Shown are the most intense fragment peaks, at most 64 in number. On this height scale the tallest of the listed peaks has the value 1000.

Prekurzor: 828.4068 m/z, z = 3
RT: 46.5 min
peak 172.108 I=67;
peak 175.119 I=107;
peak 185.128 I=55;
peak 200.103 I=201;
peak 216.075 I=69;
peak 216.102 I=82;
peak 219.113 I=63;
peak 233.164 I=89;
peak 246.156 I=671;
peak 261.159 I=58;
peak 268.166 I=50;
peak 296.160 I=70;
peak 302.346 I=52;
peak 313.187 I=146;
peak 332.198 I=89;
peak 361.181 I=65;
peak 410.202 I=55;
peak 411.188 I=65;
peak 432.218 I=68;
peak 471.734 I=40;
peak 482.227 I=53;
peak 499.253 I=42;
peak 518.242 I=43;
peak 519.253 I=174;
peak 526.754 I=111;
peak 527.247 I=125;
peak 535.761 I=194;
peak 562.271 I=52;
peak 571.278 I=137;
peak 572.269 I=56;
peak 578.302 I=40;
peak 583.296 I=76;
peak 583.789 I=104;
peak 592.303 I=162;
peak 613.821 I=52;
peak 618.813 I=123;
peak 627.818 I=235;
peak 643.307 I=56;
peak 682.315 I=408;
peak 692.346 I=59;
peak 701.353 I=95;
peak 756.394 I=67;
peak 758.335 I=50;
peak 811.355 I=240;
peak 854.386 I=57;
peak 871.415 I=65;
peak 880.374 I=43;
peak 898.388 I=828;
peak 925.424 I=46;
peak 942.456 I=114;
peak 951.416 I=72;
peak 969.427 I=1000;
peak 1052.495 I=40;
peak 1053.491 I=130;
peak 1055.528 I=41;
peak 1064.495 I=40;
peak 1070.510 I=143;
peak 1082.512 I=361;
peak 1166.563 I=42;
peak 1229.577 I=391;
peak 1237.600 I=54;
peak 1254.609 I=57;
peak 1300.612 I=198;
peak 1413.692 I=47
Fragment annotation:
a2: 172.108
y1: 175.119
int. AI: 185.128
b2: 200.103
int. AF: 219.113
int. FI-CO: 233.164
y2: 246.156
int. FI: 261.159
b3-NH3: 296.160
b3: 313.187
int. IAF: 332.198
y3: 361.181
b4-H2O: 410.202
b4-NH3: 411.188
y4: 432.218
b9 2+: 471.734
b5-NH3: 482.227
b5: 499.253
y5: 519.253
b10-H2O 2+: 526.754
b10-NH3 2+: 527.247
b10 2+: 535.761
b11-H2O 2+: 583.296
b11-NH3 2+: 583.789
b11 2+: 592.303
b12-H2O 2+: 618.813
b12 2+: 627.818
y6: 682.315
b13-H2O 2+: 692.346
b13 2+: 701.353
y7: 811.355
b8-NH3: 854.386
b8: 871.415
y8-H2O: 880.374
y8: 898.388
b9-NH3: 925.424
b9: 942.456
y9-H2O: 951.416
y9: 969.427
b10-H2O: 1052.495
b10-NH3: 1053.491
y10-H2O: 1064.495
b10: 1070.510
y10: 1082.512
b11-NH3: 1166.563
y11: 1229.577
b12-NH3: 1237.600
y12: 1300.612
y13: 1413.692
Best hit: QAIDAKDEAQIAFIASEYSADAR
How sure: 99%
Chemical formula: C107H167N29O39
Calculated mass: 2482.1976 Da
Mass error: +0.4 ppm
Explained intensity: 90%
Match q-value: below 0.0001
Order taken from the database: Q1-A2, D4-A5, K6-E8

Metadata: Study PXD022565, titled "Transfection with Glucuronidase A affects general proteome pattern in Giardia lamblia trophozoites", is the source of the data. The sample derives from Giardia duodenalis assemblage B. Sample details: strain: WBC6; material: trophozoites; genotype: wild type (untransfected); medium: modified TYI-S-33. The protease used was trypsin. How were the spectra acquired? On Q Exactive HF, using HCD.